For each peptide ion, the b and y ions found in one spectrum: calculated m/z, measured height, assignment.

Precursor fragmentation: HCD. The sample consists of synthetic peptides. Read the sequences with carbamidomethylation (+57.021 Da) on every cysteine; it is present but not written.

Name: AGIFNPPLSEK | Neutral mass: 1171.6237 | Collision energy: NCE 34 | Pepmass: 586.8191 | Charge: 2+
#Peak m/z  norm. int.  label
129.0659  11  b2
147.1128  38  y1
242.1499  143  b3
276.1554  11  y2
335.6921  59  y6++
363.1874  62  y3
389.2183  13  b4
476.2715  19  y4
503.2613  17  b5
573.3243  164  y5
670.3770  999  y6
784.4199  211  y7
931.4883  161  y8
1044.5724  8  y9
1101.5939  8  y10

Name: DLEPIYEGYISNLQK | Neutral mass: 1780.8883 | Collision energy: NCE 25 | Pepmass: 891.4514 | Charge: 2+
#Peak m/z  norm. int.  label
147.1128  48  y1
275.1714  39  y2
388.2554  26  y3
502.2984  62  y4
589.3304  148  y5
607.8062  30  y10++
702.4145  83  y6
712.8746  725  y12++
777.3959  72  y13++
865.4778  39  y7
922.4993  265  y8
1051.5419  159  y9
1080.4884  13  b9
1214.6052  309  y10
1327.6892  35  y11
1424.7421  999  y12
1553.7845  74  y13

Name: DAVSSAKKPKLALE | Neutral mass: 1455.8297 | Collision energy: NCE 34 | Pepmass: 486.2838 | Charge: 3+
#Peak m/z  norm. int.  label
148.0604  432  y1
187.0713  623  b2
261.1445  191  y2
286.1397  88  b3
332.1816  27  y3
335.7103  29  y6++
373.1718  21  b4
399.7578  11  y7++
445.2657  24  y4
463.8053  34  y8++
499.3239  116  y9++
542.8398  175  y10++
573.3607  21  y5
586.3559  999  y11++
598.8535  29  b12++
635.8901  862  y12++
655.3956  73  b13++
670.4134  248  y6
671.4086  133  y13++
787.4308  6  b8
798.5084  106  y7
926.6033  33  y8
997.6404  16  y9
1084.6725  12  y10
1171.7045  7  y11

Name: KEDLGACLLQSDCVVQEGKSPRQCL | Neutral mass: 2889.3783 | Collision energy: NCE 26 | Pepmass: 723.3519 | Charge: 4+
#Peak m/z  norm. int.  label
132.1019  12  y1
258.1448  12  b2
307.6609  18  b6++
373.1718  14  b3
387.6762  151  b7++
444.2182  141  b8++
486.2558  40  b4
500.7602  82  b9++
520.9255  28  y13+++
537.7717  32  y9++
543.2773  41  b5
564.7896  22  b10++
588.2786  17  y15+++
601.8010  73  y10++
608.3055  34  b11++
614.3144  167  b6
630.9647  59  y16+++
651.3351  185  y11++
668.6594  37  y17+++
673.3450  100  y5
700.8694  107  y12++
759.6977  21  y19+++
760.3770  136  y6
772.3717  13  b21+++
774.3451  416  b7
780.8847  208  y13++
838.3982  281  y14++
881.9142  999  y15++
887.4291  620  b8
945.4935  89  y8
945.9435  852  y16++
1000.5132  202  b9
1002.4855  314  y17++
1059.0276  30  y18++
1074.5360  34  y9
1128.5718  29  b10
1202.5946  43  y10
1215.6038  13  b11
1301.6631  18  y11

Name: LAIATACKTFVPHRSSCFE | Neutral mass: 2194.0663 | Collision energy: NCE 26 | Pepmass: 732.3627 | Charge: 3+
#Peak m/z  norm. int.  label
148.0604  89  y1
185.1284  467  b2
295.1288  75  y2
298.2125  257  b3
369.2496  102  b4
455.1595  15  y3
461.6954  23  y7++
465.7575  39  b9++
470.2973  33  b5
510.2218  715  y8++
539.2917  34  b10++
541.3344  26  b6
559.7560  61  y9++
588.8259  27  b11++
633.2902  135  y10++
683.8141  26  y11++
701.3651  21  b7
705.8818  14  b13++
747.8616  57  y12++
783.9323  26  b14++
785.3246  67  y6
827.4483  19  b15++
827.8769  142  y13++
863.3954  250  y14++
870.9644  26  b16++
913.9193  649  y15++
922.3836  69  y7
930.5077  76  b9
949.4378  999  y16++
1005.9799  523  y17++
1019.4363  939  y8
1024.5139  79  b18++
1041.4984  170  y18++
1077.5762  148  b10
1118.5048  69  y9
1176.6445  141  b11
1265.5731  36  y10
1366.6208  40  y11

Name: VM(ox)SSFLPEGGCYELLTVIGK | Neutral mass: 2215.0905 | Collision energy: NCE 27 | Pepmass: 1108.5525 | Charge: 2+
#Peak m/z  norm. int.  label
147.1128  15  y1
204.1343  60  y2
247.1111  80  b2
317.2183  87  y3
334.1431  38  b3
416.2867  34  y4
421.1751  32  b4
517.3344  58  y5
568.2436  116  b5
630.4185  42  y6
681.3276  185  b6
743.5026  36  y7
768.3923  97  y14++
824.9344  63  y15++
907.4230  17  b8
1035.6085  24  y9
1252.6606  26  y11
1309.6820  92  y12
1438.7246  26  y13
1535.7775  999  y14
1648.8615  86  y15
1795.9299  23  y16

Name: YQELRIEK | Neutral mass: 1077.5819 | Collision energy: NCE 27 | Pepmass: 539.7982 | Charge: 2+
#Peak m/z  norm. int.  label
147.1128  305  y1
276.1554  87  y2
292.1292  666  b2
345.6821  16  b5++
389.2395  51  y3
394.2372  20  y6++
402.2242  9  b6++
421.1718  143  b3
458.2665  447  y7++
466.7455  97  b7++
534.2559  20  b4
545.3406  122  y4
658.4246  259  y5
690.3569  89  b5
787.4672  999  y6
803.4410  73  b6
915.5258  139  y7
932.4836  300  b7

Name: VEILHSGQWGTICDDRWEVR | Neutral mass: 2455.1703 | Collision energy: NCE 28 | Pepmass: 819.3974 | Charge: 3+
#Peak m/z  norm. int.  label
175.1190  192  y1
229.1183  398  b2
274.1874  311  y2
342.2024  395  b3
373.2088  168  y5++
430.7223  145  y6++
455.2864  67  b4
592.3453  232  b5
679.3774  159  b6
703.8277  57  y11++
889.4073  409  y14++
932.9234  999  y15++
1001.4528  999  y16++
1057.9949  392  y17++
1092.0023  154  b18++
1114.5369  159  y18++

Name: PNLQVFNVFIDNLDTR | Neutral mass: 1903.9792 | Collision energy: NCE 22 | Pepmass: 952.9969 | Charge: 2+
#Peak m/z  norm. int.  label
175.1190  55  y1
212.1030  179  b2
276.1666  408  y2
325.1870  181  b3
391.1936  127  y3
453.2456  401  b4
504.2776  66  y4
552.3140  621  b5
618.3206  284  y5
699.3824  264  b6
733.3475  402  y6
813.4254  173  b7
846.4316  301  y7
847.4490  194  y14++
904.4705  36  y15++
912.4938  496  b8
993.5000  999  y8
1059.5621  113  b9
1092.5684  230  y9
1172.6462  166  b10
1206.6113  315  y10
1287.6732  147  b11
1353.6797  630  y11
1452.7482  225  y12
1580.8068  129  y13
1629.8271  170  b14
1693.8907  53  y14